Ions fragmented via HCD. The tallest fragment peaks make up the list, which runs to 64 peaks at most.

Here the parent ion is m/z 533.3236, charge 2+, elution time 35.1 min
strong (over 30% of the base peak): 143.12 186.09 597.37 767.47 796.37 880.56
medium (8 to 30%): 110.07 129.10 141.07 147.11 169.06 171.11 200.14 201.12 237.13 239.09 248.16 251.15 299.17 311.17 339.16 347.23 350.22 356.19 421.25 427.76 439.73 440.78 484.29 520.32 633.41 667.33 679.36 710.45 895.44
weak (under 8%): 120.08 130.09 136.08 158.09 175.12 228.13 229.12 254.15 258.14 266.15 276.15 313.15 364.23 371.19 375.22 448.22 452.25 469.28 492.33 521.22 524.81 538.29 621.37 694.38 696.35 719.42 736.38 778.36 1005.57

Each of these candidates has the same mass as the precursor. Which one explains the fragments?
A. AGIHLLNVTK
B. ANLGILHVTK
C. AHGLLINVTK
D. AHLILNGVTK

Option B, ANLGILHVTK. Matched b and y ions by option: 4 for A, 14 for B, 4 for C and 4 for D.

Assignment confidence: very strong, 99%
Fragment ions: 147.11 -> y1, 248.16 -> y2, 347.23 -> y3, 484.29 -> y4, 597.37 -> y5, 710.45 -> y6, 767.47 -> y7, 880.56 -> y8, 440.78 -> y8²⁺, 186.09 -> b2, 299.17 -> b3, 356.19 -> b4, 469.28 -> b5, 719.42 -> b7, 129.10 -> y1-H2O, 130.09 -> y1-NH3, 169.06 -> b2-NH3, 339.16 -> b4-NH3, 452.25 -> b5-NH3, 158.09 -> a2, 524.81 -> prec-NH3²⁺, 143.12 -> internal LG-CO, 171.11 -> internal LG, 200.14 -> internal NL-CO, 201.12 -> internal VT, 228.13 -> internal NL, 237.13 -> internal HV, 251.15 -> internal LH, 350.22 -> internal LHV, 364.23 -> internal ILH, 421.25 -> internal GILH, 110.07 -> imm. H